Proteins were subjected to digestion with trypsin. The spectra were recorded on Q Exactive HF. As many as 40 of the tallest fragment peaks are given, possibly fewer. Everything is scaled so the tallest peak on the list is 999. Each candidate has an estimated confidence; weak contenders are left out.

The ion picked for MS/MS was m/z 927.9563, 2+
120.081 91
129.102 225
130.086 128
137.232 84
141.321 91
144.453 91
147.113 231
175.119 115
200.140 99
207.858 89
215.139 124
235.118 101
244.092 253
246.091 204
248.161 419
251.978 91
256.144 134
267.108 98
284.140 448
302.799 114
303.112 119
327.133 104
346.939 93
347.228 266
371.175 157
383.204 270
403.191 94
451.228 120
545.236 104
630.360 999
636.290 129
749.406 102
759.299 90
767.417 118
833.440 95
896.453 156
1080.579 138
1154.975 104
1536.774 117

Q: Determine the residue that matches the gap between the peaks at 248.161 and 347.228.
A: The match is valine (V): gap 99.067, residue mass 99.068.

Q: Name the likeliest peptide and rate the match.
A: LGMNETEAIEHPWVTK
Match confidence: 99%
Not ruled out: n/a

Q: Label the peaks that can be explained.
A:
y5+: 630.360
b3-H2O+: 284.140
y2+: 248.161
PWV internal: 383.204
y3+: 347.228
NE internal: 244.092
y1+: 147.113
y1-H2O+: 129.102
MN internal: 246.091
y7+: 896.453
y9+: 1080.579
y1-NH3+: 130.086
AIEH internal: 451.228
GMN internal: 303.112
y6+: 767.417
b5+: 545.236
y6-H2O+: 749.406
HP internal: 235.118
EH internal: 267.108

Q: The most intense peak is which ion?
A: m/z 630.360, ion y5+, the last 5 residues (PWVTK), charge 1+.